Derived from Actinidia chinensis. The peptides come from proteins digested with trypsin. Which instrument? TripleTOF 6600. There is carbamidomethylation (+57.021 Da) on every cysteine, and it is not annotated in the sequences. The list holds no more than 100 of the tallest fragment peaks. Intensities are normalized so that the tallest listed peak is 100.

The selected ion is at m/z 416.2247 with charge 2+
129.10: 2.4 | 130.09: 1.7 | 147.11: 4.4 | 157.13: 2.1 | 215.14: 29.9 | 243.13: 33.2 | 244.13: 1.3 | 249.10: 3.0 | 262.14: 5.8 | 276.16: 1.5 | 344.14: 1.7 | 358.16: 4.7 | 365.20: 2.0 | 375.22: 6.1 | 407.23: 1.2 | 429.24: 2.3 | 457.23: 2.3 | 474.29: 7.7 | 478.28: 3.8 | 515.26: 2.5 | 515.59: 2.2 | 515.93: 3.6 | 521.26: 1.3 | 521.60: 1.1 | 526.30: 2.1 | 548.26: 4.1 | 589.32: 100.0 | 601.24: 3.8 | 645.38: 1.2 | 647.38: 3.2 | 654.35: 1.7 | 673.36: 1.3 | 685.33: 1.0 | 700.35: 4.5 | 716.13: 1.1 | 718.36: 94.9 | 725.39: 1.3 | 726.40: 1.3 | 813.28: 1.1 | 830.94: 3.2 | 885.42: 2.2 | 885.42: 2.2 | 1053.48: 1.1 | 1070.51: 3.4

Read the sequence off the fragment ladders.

The precursor ion at m/z 416.2247 carries charge 2+, so its neutral mass is 830.435 Da.

y ladder, starting at 19.018 for water plus a proton, read from the C-terminus:
y1 147.11: +128.09 = K
y2 262.14: +115.03 = D
y3 375.22: +113.08 = L/I
y4 474.29: +99.07 = V
y5 589.32: +115.03 = D
y6 718.36: +129.04 = E
MH+ minus the last y ion: 113.08 = L/I

Reading the b ions from the N-terminus, with a proton (1.007) as the start:
b2 243.13: +242.12 = a mass that would fit E + L/I, or K + N
b3 358.16: +115.03 = D
b4 457.23: +99.07 = V
b6 685.33: +228.10 = a mass that would fit D + L/I, or E + V, or M + P, or N + N
Step from the final b ion to the whole peptide (MH+ - H2O): 128.10 = K

Peptide: IEDVIDK | calculated mass: 830.439 Da. These steps cannot tell L from I.

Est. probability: 99%
Peak assignments:
| m/z | ion |
|---|---|
| 589.32 | y5 |
| 718.36 | y6 |
| 243.13 | b2 |
| 215.14 | a2 |
| 474.29 | y4 |
| 375.22 | y3 |
| 262.14 | y2 |
| 358.16 | b3 |
| 700.35 | y6-H2O |
| 147.11 | y1 |
| 129.10 | y1-H2O |
| 457.23 | b4 |
| 130.09 | y1-NH3 |
| 344.14 | internal EDV |
| 244.13 | y2-H2O |
| 407.23 | prec-H2O^2 |
| 685.33 | b6 |
Probably co-isolated: VQHLLGQCAQHLEK, charge 4, m/z 415.97; its peaks: y2 276.16, b4 478.28, y4 526.30, y6 725.39, y7 885.42